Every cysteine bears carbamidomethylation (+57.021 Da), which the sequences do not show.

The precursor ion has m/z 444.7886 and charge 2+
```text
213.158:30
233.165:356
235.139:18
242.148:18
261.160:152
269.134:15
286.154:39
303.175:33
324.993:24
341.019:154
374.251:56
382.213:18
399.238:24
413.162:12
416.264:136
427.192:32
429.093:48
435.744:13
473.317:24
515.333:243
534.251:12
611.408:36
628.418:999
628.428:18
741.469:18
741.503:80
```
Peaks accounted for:
- y2, 303.175
- y3, 416.264
- y4, 515.333
- y5, 628.418
- y6, 741.503
- b2, 261.160
- b3, 374.251
- b4, 473.317
- y2-NH3, 286.154
- y3-NH3, 399.238
- a2, 233.165
Candidate: FLIVIQR (weak, 45%); or FLIIVQR (very weak, 30%); or another sequence or form (very weak, 25%)

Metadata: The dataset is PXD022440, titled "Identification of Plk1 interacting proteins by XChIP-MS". Sample from Xenopus laevis. The study asks which chromatin-bound and nuclear proteins interact with Polo-like kinase 1 during unperturbed DNA replication in Xenopus egg extracts. Sperm nuclei replicated in extract for 15 or 60 minutes were cross-linked, their chromatin was sheared, and it was immunoprecipitated with anti-Plk1 or pre-immune control serum before shotgun proteomics. Experimental condition: material: chromatin immunoprecipitate from sperm nuclei replicated in egg extract; extract: formaldehyde cross-linked chromatin immunoprecipitation, in-gel tryptic digest. Digestion: trypsin. Recorded on TripleTOF 4600.